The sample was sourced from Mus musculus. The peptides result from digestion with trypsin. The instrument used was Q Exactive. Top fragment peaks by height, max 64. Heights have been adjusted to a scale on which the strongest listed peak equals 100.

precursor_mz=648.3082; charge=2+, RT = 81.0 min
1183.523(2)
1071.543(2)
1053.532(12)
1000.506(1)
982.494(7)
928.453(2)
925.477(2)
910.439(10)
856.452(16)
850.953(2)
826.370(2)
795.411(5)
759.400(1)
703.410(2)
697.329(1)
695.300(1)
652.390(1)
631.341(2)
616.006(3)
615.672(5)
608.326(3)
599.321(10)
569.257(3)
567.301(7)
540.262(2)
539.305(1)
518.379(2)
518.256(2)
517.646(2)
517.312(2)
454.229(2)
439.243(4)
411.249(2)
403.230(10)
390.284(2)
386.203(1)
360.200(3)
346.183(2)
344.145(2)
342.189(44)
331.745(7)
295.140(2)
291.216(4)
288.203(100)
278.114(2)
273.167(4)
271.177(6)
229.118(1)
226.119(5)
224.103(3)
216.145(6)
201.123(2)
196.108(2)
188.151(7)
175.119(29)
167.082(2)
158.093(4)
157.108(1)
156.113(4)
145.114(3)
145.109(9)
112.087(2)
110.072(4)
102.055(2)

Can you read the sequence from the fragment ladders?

A neutral mass of 1294.602 Da follows from the precursor at m/z 648.3082 with charge 2+.

y series, read from the C-terminus, beginning at water plus a proton (19.018):
y1 175.119: +156.101 = R
y2 288.203: +113.084 = L/I
y3 403.230: +115.027 = D
y4 518.256: +115.026 = D
y5 631.341: +113.085 = L/I
y6 759.400: +128.059 = Q
y7 856.452: +97.052 = P
Subtracting the last y ion from MH+: 439.16 = an open gap

b ladder (N-terminus first), start = proton (1.007):
b1 216.145: +215.138 = A with the terminal +144.10
b2 273.167: +57.022 = G

Between the cleavages of b 273.167 and y 856.452, by the precursor mass: 167.00 = S(+79.97)

The matched sequence, (+144.10)-AGS(+79.97)PQLDDIR, has a theoretical mass of 1294.604 Da. Telling L from I takes more than these masses.

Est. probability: 0.99
Identified fragments: 175.119 -> y1; 288.203 -> y2; 403.230 -> y3; 518.256 -> y4; 631.341 -> y5; 759.400 -> y6; 856.452 -> y7; 216.145 -> b1; 273.167 -> b2; 157.108 -> y1-H2O; 158.093 -> y1-NH3; 271.177 -> y2-NH3; 386.203 -> y3-NH3; 925.477 -> y8-H3PO4; 982.494 -> y9-H3PO4; 342.189 -> b3-H3PO4; 439.243 -> b4-H3PO4; 567.301 -> b5-H3PO4; 795.411 -> b7-H3PO4; 910.439 -> b8-H3PO4; 188.151 -> a1; 599.321 -> precursor-H3PO4++; 201.123 -> int LD-CO; 226.119 -> int PQ; 229.118 -> int LD; 344.145 -> int LDD; 454.229 -> int PQLD; 569.257 -> int PQLDD; 112.087 -> imm R-NH3; 145.109 -> tag ion